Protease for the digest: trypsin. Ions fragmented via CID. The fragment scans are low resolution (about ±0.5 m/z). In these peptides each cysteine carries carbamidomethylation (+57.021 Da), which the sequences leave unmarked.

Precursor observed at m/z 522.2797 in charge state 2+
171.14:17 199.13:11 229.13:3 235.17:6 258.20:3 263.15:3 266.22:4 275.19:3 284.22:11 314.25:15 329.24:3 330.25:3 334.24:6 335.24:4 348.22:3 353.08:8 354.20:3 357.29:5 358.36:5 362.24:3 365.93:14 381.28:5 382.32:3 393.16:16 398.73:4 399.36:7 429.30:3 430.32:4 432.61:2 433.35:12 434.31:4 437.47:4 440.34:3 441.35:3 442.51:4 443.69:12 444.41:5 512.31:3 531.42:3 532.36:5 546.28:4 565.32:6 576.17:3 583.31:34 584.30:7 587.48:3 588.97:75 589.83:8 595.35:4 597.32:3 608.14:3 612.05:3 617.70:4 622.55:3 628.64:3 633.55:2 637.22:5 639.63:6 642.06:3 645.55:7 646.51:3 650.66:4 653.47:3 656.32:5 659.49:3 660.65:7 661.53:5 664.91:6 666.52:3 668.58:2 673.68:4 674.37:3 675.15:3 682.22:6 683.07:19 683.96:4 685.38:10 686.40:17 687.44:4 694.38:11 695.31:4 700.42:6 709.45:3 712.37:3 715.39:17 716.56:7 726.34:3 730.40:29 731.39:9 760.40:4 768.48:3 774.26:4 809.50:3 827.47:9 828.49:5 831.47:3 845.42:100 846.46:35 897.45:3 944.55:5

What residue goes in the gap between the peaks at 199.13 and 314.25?
A difference of 115.12 is observed; it matches aspartate (D), residue mass 115.03.

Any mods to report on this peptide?
None to report.

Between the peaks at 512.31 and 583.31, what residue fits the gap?
The difference is 71.00, which corresponds to alanine (A), residue mass 71.04.

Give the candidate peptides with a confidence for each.
VVDFAIDHK (0.99)

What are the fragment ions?
171.14 (a2), 199.13 (b2), 266.22 (y2-H2O), 284.22 (y2), 314.25 (b3), 365.93 (y6^2), 512.31 (y4), 532.36 (b5), 565.32 (y5-H2O), 583.31 (y5), 584.30 (y5 iso1), 712.37 (y6-H2O), 730.40 (y6), 731.39 (y6 iso1), 760.40 (b7), 827.47 (y7-H2O), 845.42 (y7), 846.46 (y7 iso1), 897.45 (b8), 944.55 (y8)